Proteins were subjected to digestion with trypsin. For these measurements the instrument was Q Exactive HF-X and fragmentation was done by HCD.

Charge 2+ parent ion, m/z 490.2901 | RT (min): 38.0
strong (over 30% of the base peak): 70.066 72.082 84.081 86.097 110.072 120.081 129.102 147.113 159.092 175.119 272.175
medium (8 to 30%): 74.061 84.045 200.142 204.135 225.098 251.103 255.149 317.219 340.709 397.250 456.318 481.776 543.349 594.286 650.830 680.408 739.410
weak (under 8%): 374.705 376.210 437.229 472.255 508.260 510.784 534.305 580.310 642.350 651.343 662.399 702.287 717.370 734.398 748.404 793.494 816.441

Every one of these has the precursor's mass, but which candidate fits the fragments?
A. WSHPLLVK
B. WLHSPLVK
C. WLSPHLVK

B - WLHSPLVK. The counts of b and y ions that match are 4 for A, 9 for B and 6 for C.

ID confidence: 0.99
Matched peaks:
mz,ion
70.07,imm. P
72.08,imm. V
84.08,imm. K-NH3
86.10,imm. L/I
110.07,imm. H
129.10,y_1-H2O
147.11,y_1
159.09,imm. W
225.10,int HS
340.71,y_6(2+)
397.25,y_7(2+)
437.23,b_3
456.32,y_4
481.78,parent-NH3(2+)
543.35,y_5
662.40,y_6-H2O
680.41,y_6
734.40,b_6
793.49,y_7